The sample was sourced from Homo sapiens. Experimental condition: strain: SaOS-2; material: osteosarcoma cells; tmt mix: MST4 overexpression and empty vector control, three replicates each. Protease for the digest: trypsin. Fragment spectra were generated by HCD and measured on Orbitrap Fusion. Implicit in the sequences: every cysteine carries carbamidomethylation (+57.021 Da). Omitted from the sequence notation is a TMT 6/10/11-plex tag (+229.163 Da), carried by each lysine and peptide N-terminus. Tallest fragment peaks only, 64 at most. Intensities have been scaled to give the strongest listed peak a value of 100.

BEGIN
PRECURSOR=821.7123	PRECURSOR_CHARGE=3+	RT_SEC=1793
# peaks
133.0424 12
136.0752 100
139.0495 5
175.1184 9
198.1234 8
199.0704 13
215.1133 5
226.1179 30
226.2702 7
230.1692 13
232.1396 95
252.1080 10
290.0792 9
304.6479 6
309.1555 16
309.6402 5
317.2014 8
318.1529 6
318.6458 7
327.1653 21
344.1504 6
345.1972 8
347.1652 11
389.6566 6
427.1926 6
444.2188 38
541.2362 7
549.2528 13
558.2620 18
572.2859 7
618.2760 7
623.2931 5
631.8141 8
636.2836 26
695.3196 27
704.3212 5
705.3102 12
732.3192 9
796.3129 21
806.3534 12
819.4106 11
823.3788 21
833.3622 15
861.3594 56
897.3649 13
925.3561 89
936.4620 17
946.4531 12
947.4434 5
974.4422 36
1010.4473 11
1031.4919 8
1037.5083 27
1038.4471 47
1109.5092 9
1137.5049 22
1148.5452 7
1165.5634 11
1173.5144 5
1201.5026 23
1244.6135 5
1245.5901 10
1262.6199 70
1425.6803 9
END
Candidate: DM[Oxidation]GSCEIYPQTIQHNPN[Deamidated]GR (prob. 0.99)
Mods: oxidation on M2 and deamidation on N17 | Monoisotopic mass: 2462.1157 Da | Explained intensity: 88% | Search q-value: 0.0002 | From protein: Coatomer subunit beta' (COPB2, P35606) | Protein's organism: Homo sapiens | Measured neutral mass: 2462.115 Da
Labelled peaks: 175.1184 [y1] | 232.1396 [y2] | 347.1652 [y3] | 444.2188 [y4] | 558.2620 [y5] | 695.3196 [y6] | 823.3788 [y7] | 936.4620 [y8] | 1037.5083 [y9] | 1165.5634 [y10] | 1262.6199 [y11] | 631.8141 [y11(2+)] | 1425.6803 [y12] | 345.1972 [b1] | 549.2528 [b3] | 636.2836 [b4] | 796.3129 [b5] | 925.3561 [b6] | 1038.4471 [b7] | 1201.5026 [b8] | 1010.4473 [b15(2+)] | 215.1133 [y2-NH3] | 427.1926 [y4-NH3] | 541.2362 [y5-NH3] | 806.3534 [y7-NH3] | 1148.5452 [y10-NH3] | 1244.6135 [y11-H2O] | 1245.5901 [y11-NH3] | 572.2859 [b4-CH4SO] | 618.2760 [b4-H2O] | 732.3192 [b5-CH4SO] | 861.3594 [b6-CH4SO] | 974.4422 [b7-CH4SO] | 1137.5049 [b8-CH4SO] | 317.2014 [a1] | 897.3649 [a6] | 1173.5144 [a8] | 198.1234 [internal PQ-CO] | 226.1179 [internal PQ] | 252.1080 [internal HN] | 290.0792 [internal CE] | 309.1555 [internal PQT-H2O] | 327.1653 [internal PQT] | 133.0424 [imm. C(cam)] | 136.0752 [imm. Y] | 230.1692 [tag ion]